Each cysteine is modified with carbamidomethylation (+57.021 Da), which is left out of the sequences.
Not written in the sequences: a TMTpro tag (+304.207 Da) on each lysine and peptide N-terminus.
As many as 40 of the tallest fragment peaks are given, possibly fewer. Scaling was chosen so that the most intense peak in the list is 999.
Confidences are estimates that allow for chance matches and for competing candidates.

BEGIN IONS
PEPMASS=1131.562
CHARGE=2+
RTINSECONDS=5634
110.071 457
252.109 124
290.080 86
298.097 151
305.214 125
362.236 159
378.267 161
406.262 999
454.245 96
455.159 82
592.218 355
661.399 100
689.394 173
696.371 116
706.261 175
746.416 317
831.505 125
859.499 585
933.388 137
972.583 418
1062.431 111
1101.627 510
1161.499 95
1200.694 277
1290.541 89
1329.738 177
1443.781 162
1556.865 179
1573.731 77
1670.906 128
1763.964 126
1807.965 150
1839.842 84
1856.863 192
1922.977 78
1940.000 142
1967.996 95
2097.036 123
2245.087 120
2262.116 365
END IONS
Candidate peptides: {"TPWGIIEVENLNHCEF": "99%"}
PTMs: only the fixed ones | Formula: C96[13C]7H153N23[15N]2O30S | Calculated mass: 2261.1111 Da | Matched intensity: 94% | Backbone bonds with an ion: 14 of 15 | Observed mass: 2261.109 Da | Residues whose order the peaks leave open: P2-W3
Assigned peaks: 110.071 Imm-H | 252.109 internal NH | 290.080 internal CE | 298.097 internal HC | 305.214 tag ion | 378.267 a1 | 406.262 b1 | 454.245 internal PWGI | 455.159 y3 | 592.218 y4 | 661.399 a3 | 689.394 b3 | 696.371 internal PWGIIE | 706.261 y5 | 746.416 b4 | 831.505 a5 | 859.499 b5 | 933.388 y7 | 972.583 b6 | 1062.431 y8 | 1101.627 b7 | 1161.499 y9 | 1200.694 b8 | 1290.541 y10 | 1329.738 b9 | 1443.781 b10 | 1556.865 b11 | 1573.731 y13 | 1670.906 b12 | 1807.965 b13 | 1839.842 y15-NH3 | 1856.863 y15 | 1940.000 a14 | 1967.996 b14 | 2097.036 b15 | 2262.116 prec

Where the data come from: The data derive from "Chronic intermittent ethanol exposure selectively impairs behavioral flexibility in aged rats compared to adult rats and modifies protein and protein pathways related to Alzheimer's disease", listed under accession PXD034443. The sample was obtained from Rattus norvegicus. Sample conditions: material: hippocampus; time: aged (70 weeks old at start); tmt mix: ethanol gavage and water gavage rats; fraction: 24. Digestion enzyme: trypsin. The experiment used Q Exactive HF as its mass spectrometer.